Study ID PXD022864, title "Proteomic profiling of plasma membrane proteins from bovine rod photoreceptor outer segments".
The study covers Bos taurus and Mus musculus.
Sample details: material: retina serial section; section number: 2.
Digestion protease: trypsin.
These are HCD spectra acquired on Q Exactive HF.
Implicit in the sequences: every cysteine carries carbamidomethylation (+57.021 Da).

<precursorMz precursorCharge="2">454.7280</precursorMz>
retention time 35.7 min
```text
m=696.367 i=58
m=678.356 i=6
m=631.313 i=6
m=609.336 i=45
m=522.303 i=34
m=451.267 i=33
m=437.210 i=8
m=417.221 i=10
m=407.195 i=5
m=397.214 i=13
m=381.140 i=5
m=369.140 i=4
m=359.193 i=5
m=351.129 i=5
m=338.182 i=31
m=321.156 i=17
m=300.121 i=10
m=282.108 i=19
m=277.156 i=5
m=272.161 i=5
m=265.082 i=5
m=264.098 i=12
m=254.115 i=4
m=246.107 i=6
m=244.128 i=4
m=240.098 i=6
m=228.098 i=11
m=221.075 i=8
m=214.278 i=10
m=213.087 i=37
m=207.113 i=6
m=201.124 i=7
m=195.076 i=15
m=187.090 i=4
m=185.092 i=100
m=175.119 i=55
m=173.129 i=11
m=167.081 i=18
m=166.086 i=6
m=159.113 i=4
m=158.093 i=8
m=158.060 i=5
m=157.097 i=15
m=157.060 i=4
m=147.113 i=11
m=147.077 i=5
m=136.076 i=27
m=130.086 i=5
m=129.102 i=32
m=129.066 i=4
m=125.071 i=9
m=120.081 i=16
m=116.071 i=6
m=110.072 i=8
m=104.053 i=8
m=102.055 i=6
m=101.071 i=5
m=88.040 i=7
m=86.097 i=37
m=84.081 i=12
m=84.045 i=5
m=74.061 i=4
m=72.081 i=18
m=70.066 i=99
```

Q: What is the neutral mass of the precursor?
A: The value is 907.441 Da, the product of (m/z − 1.00728) and 2.

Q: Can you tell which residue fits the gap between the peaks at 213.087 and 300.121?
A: Between the peaks lies a gap of 87.034, matching serine (S), for which the residue mass is 87.032.

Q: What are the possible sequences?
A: DPSSALYR 99%

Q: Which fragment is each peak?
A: 175.119 = y1 | 338.182 = y2 | 451.267 = y3 | 522.303 = y4 | 609.336 = y5 | 696.367 = y6 | 397.214 = y7^2 | 213.087 = b2 | 300.121 = b3 | 158.093 = y1-NH3 | 321.156 = y2-NH3 | 678.356 = y6-H2O | 195.076 = b2-H2O | 282.108 = b3-H2O | 369.140 = b4-H2O | 88.040 = a1 | 185.092 = a2 | 228.098 = internal SSA-H2O | 246.107 = internal SSA | 272.161 = internal SAL | 277.156 = internal LY | 359.193 = internal SSAL | 70.066 = P immonium | 86.097 = L/I immonium | 136.076 = Y immonium

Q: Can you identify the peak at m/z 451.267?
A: The ion y3 accounts for m/z 451.267: the last 3 residues (LYR), charge 1+.

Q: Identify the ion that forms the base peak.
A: Ion: a2. m/z: 185.092. Corresponds to the first 2 residues (DP), charge 1+, minus CO.